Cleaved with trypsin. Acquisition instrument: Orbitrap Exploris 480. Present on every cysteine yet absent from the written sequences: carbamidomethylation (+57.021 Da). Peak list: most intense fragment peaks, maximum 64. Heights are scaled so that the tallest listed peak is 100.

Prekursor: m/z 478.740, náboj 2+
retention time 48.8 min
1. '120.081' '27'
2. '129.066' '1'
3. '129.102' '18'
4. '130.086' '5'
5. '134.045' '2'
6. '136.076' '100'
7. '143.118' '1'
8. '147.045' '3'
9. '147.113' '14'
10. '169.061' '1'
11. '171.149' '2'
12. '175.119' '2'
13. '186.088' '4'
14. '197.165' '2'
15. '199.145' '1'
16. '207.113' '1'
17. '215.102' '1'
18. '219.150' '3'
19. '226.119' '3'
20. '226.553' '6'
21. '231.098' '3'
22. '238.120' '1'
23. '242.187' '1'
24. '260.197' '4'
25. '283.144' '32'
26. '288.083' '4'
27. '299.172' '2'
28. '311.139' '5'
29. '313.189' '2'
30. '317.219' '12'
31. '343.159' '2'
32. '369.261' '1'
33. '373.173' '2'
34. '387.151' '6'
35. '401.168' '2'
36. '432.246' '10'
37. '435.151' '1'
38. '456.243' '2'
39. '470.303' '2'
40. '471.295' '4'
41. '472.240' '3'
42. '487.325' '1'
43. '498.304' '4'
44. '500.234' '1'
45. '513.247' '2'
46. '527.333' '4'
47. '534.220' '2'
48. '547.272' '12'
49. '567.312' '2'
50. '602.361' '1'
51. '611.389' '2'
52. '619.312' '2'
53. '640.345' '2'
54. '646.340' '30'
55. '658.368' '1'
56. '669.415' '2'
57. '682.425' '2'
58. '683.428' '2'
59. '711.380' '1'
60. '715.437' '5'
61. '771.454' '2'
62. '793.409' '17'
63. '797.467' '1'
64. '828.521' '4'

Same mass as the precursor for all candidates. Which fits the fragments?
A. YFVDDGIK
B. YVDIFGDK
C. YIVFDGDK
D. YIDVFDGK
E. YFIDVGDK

The answer is A, YFVDDGIK. Matched b and y ions: 8 for A, 2 for B, 2 for C, 2 for D and 4 for E.

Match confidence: 99%
Fragment ions: 136.076 imm(Y), 283.144 a2, 646.340 y6, 120.081 imm(F), 129.102 y1-H2O, 793.409 y7, 147.113 y1, 317.219 y3, 547.272 y5, 432.246 y4, 387.151 internal-VDDG, 130.086 y1-NH3, 311.139 b2, 260.197 y2, 288.083 internal-DDG, 401.168 internal-DDGI, 242.187 y2-H2O, 215.102 internal-VD